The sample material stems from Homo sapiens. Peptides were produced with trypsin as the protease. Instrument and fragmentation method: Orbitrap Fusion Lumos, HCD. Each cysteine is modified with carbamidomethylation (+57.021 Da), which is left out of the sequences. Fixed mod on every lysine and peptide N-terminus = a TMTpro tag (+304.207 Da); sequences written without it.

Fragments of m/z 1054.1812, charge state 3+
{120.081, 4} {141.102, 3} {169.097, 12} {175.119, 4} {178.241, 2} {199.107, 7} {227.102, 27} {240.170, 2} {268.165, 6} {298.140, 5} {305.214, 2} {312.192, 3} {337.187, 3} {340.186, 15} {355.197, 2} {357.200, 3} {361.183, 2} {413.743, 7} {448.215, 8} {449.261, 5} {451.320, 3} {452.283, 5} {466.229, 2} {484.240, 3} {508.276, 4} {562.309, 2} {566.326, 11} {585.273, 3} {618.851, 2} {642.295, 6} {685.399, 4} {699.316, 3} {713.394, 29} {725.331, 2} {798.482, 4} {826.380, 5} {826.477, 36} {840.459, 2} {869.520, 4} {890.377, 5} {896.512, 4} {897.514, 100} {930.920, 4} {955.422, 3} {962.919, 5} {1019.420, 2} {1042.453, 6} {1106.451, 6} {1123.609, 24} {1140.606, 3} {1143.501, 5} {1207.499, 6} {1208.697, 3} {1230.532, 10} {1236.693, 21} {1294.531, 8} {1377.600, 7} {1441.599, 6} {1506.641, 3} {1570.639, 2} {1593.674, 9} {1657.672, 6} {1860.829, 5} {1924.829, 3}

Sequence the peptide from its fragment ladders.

The neutral mass of the precursor (m/z 1054.1812, 3+) is 3159.522 Da.

Series: y; read from: C-terminus; start: water plus a proton (19.018):
y1 175.119: +156.101 = R
y? 361.183: +186.064 = a gap consistent with W, or A + D, or E + G
y? 448.215: +87.032 = S
y? 585.273: +137.058 = H
y? 642.295: +57.022 = G
y? 890.377: +248.082 = a gap consistent with M(+15.99) + T
y? 1019.420: +129.043 = E
y? 1106.451: +87.031 = S
y? 1207.499: +101.048 = T
y? 1294.531: +87.032 = S
y? 1441.599: +147.068 = F
y? 1570.639: +129.040 = E
y? 1657.672: +87.033 = S
y? 1924.829: +267.157 = a gap (residues unknown)
Intact peptide (MH+) less the final y ion: 1235.70 = a gap (residues unknown)

Reading the b ions from the N-terminus, with a proton (1.007) as the start:
b1 452.283: +451.276 = F with the terminal +304.21
b2 566.326: +114.043 = N
b3 713.394: +147.068 = F
b4 826.477: +113.083 = L/I
b5 897.514: +71.037 = A
b7 1123.609: +226.095 = a gap consistent with E + P
b8 1236.693: +113.084 = L/I

Combined: FNFLA[226.095 Da]L[267.157 Da]SEFSTSE[248.082 Da]GHS[186.064 Da]R. These steps give only the mass of each gap. L is written for L/I.

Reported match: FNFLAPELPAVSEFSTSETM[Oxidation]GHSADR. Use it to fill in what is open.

226.095: PE, 226.095 by calculation
267.157: PAV, 267.158 by calculation
248.082: TM[Oxidation], 248.083 by calculation
186.064: AD, 186.064 by calculation
The peptide's calculated mass is 3159.514 Da.

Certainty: very high
Fragment ions: b5 = 897.51, b4 = 826.48, b3 = 713.39, int. PE = 227.10, b7 = 1123.61, b8 = 1236.69, int. PEL = 340.19, int. AP = 169.10, b2 = 566.33, y12-64 = 1230.53, y15-64 = 1593.67, y12 = 1294.53, y4 = 448.22, y13-64 = 1377.60, int. PE-28 = 199.11, y10-64 = 1042.45, y10 = 1106.45, y6 = 642.30, y15 = 1657.67, y13 = 1441.60, y11 = 1207.50, int. PAV = 268.17, int. APE = 298.14, y11-64 = 1143.50, y18(2+) = 962.92, y8-64 = 826.38, y8 = 890.38, y18-64 = 1860.83, b1 = 452.28, a3 = 685.40, y1 = 175.12, immonium F = 120.08, a4 = 798.48, int. PELPA = 508.28, y18-64(2+) = 930.92, a5 = 869.52, y14-64 = 1506.64, int. AP-28 = 141.10, y9-64 = 955.42, a8 = 1208.70, int. PAVSE = 484.24, y5 = 585.27, y18 = 1924.83, int. PAVS = 355.20, y7-64 = 725.33, y9 = 1019.42, y3 = 361.18, intact tag = 305.21, y14 = 1570.64